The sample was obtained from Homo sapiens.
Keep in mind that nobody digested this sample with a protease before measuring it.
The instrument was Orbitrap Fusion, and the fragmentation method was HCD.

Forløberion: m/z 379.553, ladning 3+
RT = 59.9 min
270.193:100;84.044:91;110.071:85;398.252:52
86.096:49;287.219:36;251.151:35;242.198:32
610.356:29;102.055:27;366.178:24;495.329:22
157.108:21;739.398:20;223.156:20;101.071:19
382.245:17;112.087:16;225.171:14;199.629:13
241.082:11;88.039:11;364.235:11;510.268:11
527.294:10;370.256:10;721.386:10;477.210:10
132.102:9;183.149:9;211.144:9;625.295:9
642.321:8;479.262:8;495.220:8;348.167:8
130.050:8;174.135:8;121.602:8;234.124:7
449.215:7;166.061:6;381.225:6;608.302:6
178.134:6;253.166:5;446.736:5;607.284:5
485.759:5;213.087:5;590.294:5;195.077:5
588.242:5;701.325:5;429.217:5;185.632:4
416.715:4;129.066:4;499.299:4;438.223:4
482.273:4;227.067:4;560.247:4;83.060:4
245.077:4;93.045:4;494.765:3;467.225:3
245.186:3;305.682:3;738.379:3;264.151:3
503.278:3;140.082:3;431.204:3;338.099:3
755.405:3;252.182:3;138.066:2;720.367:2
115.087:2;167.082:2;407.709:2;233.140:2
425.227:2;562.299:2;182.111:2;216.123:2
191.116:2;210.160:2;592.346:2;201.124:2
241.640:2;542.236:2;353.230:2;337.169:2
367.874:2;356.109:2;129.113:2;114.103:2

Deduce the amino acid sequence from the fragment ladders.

Precursor at m/z 379.553 and 3+, hence neutral mass 1135.637 Da.

y series, reading in from the C-terminus, initial value water plus a proton (19.018):
y1 132.102: +113.084 = L/I
y2 245.186: +113.084 = L/I
y3 382.245: +137.059 = H
y4 495.329: +113.084 = L/I
y5 610.356: +115.027 = D
y6 739.398: +129.042 = E
Taking the last y ion from MH+ leaves 397.25 = an unresolved gap

b ladder, read from the N-terminal end, beginning with a proton (1.007):
b2 270.193: +269.186 = a gap consistent with L/I + R
b3 398.252: +128.059 = Q
b4 527.294: +129.042 = E
b5 642.321: +115.027 = D
b6 755.405: +113.084 = L/I
Whole peptide (MH+, less water) minus the last b ion: 363.23 = an unresolved gap

From these steps alone: <269.186>QEDLHLL. L is written for L/I.

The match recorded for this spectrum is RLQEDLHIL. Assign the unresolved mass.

RL accounts for the 269.186 gap (calc. 269.185).
The peptide's calculated mass is 1135.635 Da.

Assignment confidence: 99%
Ion assignments: 270.193 = b2; 84.044 = immonium E-18; 110.071 = immonium H; 398.252 = b3; 86.096 = immonium L/I; 251.151 = int LH; 242.198 = a2; 610.356 = y5; 102.055 = immonium E; 366.178 = int DLH; 495.329 = y4; 739.398 = y6; 223.156 = int LH-28; 101.071 = immonium Q; 382.245 = y3; 112.087 = immonium R-17; 199.629 = b3^2; 88.039 = immonium D; 364.235 = y3-18; 510.268 = b4-17; 527.294 = b4; 370.256 = a3; 721.386 = y6-18; 132.102 = y1; 625.295 = b5-17; 642.321 = b5; 479.262 = int DLHI; 495.220 = int EDLH; 381.225 = b3-17; 253.166 = b2-17; 446.736 = b7^2; 499.299 = a4; 438.223 = b7-17^2; 227.067 = int ED-18; 245.077 = int ED; 494.765 = b8-17^2; 245.186 = y2; 305.682 = y5^2; 738.379 = b6-17; 264.151 = b4^2; 503.278 = b8^2; 755.405 = b6; 252.182 = b2-18; 425.227 = y7-18^2; 191.116 = b3-17^2; 592.346 = y5-18; 129.113 = a1